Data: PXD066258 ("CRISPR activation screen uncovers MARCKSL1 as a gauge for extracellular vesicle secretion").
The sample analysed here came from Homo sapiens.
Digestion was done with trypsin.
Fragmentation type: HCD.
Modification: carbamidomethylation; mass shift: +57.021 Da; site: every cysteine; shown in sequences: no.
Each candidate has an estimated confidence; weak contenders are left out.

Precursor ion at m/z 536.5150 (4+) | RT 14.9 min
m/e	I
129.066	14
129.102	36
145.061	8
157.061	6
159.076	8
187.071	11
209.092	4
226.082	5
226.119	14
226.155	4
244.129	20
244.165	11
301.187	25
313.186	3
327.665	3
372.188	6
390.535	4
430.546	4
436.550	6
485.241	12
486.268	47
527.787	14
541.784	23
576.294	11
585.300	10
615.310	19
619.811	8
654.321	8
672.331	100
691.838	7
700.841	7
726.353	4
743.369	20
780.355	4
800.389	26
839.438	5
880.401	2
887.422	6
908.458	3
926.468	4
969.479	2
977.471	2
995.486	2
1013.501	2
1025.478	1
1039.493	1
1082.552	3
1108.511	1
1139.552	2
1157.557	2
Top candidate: KDPSKNQGGGLSSSGAGEGQGPK
Match confidence: very high
Modifications: none
Chemical formula: C86H143N29O35
Calculated monoisotopic mass: 2142.0301 Da
Intensity explained: 87%
Backbone bonds with an ion: 12 of 22
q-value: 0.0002
Protein: Bifunctional glutamate/proline--tRNA ligase (EPRS1, P07814)
Observed mass: 2142.031 Da
Order taken from the database: K1-D2, P3-G10, G19-Q20, P22-K23
Fragment matches:
- y2, 244.17
- y3, 301.19
- y5, 486.27
- y6, 615.31
- y7, 672.33
- y8, 743.37
- y8++, 372.19
- y9, 800.39
- y10, 887.42
- b2, 244.13
- b10, 969.48
- b10++, 485.24
- b11, 1082.55
- b11++, 541.78
- b12++, 585.30
- b12+++, 390.54
- b15++, 700.84
- y1-H2O, 129.10
- y2-H2O, 226.16
- y7-H2O, 654.32
- y7-H2O++, 327.67
- b2-H2O, 226.12
- b12-H2O++, 576.29
- b13-H2O++, 619.81
- b15-H2O++, 691.84
- a3, 313.19
- int GA, 129.07
- int SG, 145.06
- int GE-CO, 159.08
- int GE, 187.07